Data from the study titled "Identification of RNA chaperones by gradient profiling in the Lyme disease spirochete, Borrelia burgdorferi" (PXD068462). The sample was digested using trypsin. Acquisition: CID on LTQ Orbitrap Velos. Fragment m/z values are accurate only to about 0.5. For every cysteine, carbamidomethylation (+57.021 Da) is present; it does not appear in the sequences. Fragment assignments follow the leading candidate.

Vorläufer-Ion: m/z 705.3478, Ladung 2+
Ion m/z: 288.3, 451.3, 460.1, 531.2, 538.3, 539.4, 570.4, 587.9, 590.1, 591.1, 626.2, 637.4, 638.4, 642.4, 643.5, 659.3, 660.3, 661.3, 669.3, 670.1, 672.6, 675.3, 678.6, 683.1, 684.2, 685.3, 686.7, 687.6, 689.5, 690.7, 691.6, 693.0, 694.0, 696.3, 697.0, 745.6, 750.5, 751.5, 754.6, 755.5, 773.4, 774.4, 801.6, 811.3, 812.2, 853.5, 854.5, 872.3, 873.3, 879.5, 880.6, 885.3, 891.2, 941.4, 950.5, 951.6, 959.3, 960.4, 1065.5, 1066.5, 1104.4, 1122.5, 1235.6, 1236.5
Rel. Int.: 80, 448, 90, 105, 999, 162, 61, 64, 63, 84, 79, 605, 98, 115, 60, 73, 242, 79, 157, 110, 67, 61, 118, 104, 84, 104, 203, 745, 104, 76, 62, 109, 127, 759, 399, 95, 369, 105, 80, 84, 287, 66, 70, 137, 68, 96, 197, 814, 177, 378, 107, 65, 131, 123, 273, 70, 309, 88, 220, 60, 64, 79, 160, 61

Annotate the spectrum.
288.3 y2 +IR; 451.3 y3 +Y; 538.3 y4 +S; 637.4 y5 +V; 750.5 y6 +L; 879.5 y7 +E; 950.5 y8 +A; 1065.5 y9 +D; 626.2 y11++ +DA; 460.1 b5; 531.2 b6 +A; 660.3 b7 +E; 773.4 b8 +L; 872.3 b9 +V; 1122.5 b11 +SY; 1235.6 b12 +I; 854.5 b9-H2O; 941.4 b10-H2O; 1104.4 b11-H2O; 696.3 p-H2O++; 539.4 y4 M+1; 638.4 y5 M+1; 661.3 b7 M+1; 751.5 y6 M+1; 774.4 b8 M+1; 873.3 b9 M+1; 880.6 y7 M+1; 951.6 y8 M+1; 1066.5 y9 M+1; 1236.5 b12 M+1

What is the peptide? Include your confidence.
1. ASDADAELVSYIR	99%